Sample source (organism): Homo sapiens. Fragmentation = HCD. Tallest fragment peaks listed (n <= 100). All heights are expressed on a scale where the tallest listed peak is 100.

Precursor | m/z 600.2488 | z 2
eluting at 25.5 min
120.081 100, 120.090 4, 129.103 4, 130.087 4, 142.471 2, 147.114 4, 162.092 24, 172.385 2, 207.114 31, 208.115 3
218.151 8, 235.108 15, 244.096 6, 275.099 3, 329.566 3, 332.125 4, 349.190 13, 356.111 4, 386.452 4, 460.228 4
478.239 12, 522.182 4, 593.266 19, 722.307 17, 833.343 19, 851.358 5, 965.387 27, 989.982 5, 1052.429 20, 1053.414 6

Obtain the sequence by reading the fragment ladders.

With a charge of 2+, the precursor at m/z 600.2488 amounts to 1198.483 Da as a neutral molecule.

Start at 19.018 (water plus a proton) and follow the y series from the C-terminus:
y1 147.114: +128.096 = K
y2 218.151: +71.037 = A
y3 349.190: +131.039 = M
y4 478.239: +129.049 = E
y5 593.266: +115.027 = D
y6 722.307: +129.041 = E
y8 965.387: +243.080 = possibly D + Q, or E + N
y9 1052.429: +87.042 = S
From the last y ion up to MH+: 147.06 = F

That gives FS<243.080>EDEMAK; these steps do not settle the rest.

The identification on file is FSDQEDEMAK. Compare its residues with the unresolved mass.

243.080 Da is DQ, whose residues add up to 243.086.
Whole peptide: calculated 1198.481 Da, measured 1198.483.

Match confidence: 0.99
Peak identities:
120.081 → imm. F
207.114 → a2
965.387 → y8
1052.429 → y9
593.266 → y5
833.343 → y7-NH3
722.307 → y6
235.108 → b2
349.190 → y3
478.239 → y4
218.151 → y2
244.096 → int(DQ)
129.103 → y1-H2O
332.125 → b3-H2O
147.114 → y1
130.087 → y1-NH3
460.228 → y4-H2O
208.115 → a2 M+1